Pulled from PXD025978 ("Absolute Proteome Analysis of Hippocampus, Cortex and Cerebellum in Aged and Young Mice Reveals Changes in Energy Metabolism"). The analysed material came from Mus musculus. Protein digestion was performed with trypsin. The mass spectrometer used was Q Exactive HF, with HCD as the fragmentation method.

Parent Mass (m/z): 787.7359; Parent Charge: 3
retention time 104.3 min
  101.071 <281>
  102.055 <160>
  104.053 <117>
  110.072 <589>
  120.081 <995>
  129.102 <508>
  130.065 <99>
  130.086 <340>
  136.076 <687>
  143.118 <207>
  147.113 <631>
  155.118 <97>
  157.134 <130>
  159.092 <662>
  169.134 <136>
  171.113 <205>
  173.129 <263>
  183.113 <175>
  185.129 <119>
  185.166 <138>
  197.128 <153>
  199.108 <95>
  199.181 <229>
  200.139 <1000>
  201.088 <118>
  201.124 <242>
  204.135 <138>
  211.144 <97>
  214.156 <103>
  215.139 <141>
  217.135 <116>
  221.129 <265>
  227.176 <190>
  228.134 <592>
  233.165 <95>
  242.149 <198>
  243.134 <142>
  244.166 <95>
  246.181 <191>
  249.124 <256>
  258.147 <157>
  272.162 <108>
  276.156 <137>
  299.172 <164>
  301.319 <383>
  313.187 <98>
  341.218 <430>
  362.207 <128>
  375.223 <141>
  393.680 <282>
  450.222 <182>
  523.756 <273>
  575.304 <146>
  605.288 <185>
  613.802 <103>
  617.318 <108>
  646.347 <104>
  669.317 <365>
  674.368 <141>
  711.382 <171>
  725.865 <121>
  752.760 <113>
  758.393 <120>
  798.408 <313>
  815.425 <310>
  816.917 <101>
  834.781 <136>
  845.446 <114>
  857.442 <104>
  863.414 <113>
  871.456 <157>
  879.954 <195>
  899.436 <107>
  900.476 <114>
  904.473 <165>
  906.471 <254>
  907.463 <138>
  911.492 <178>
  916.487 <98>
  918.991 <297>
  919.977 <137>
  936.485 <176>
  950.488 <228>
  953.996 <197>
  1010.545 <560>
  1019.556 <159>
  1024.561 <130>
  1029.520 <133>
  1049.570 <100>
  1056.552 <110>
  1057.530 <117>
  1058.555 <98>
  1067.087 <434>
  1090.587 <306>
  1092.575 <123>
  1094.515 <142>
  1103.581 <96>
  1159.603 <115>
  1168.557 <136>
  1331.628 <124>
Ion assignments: 101.071 is imm. Q, 102.055 is imm. E, 110.072 is imm. H, 120.081 is imm. F, 129.102 is y1-H2O, 130.086 is y1-NH3, 136.076 is imm. Y, 147.113 is y1, 258.147 is internal LSG, 393.680 is b6^2, 450.222 is b7^2, 523.756 is b8^2, 605.288 is b9^2, 669.317 is b10^2, 711.382 is y7, 725.865 is b11^2, 798.408 is y8, 816.917 is b13-H2O^2, 899.436 is b7, 911.492 is y9
Shortlist:
  DERTFHIFYQLLSGAGEHLK (confidence 90%)
Calculated mass: 2360.1913 Da; Cleavages seen: 9 of 19; Protein: Myosin-10 (Myh10, Q61879); Residues: 277-296; Species: Mus musculus; Observed mass: 2360.186 Da